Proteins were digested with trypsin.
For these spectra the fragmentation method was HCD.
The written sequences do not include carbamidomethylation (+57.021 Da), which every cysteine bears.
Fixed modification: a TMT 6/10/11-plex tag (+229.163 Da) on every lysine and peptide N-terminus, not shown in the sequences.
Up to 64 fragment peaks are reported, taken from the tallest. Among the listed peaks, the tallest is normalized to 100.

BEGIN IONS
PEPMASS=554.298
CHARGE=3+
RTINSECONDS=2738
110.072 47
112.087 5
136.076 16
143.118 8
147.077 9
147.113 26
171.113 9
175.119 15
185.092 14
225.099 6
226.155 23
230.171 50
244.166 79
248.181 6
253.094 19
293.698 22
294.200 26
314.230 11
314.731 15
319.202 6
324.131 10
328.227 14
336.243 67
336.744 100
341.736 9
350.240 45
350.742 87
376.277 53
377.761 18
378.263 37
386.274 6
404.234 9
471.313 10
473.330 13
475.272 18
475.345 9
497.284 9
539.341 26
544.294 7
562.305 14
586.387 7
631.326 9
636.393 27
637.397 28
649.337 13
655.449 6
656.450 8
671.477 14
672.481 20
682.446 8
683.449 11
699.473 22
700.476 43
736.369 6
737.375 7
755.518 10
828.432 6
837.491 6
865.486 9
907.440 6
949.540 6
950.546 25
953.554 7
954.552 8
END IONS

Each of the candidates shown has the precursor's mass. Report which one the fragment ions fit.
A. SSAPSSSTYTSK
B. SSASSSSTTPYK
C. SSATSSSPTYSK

Final answer: B, SSASSSSTTPYK.

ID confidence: almost certain, 99%
Labelled peaks:
m/z 136.08: Imm-Y
m/z 230.17: whole tag
m/z 376.28: y1
m/z 404.23: b2
m/z 475.27: b3
m/z 539.34: y2
m/z 544.29: b4-H2O
m/z 562.31: b4
m/z 631.33: b5-H2O
m/z 636.39: y3
m/z 649.34: b5
m/z 736.37: b6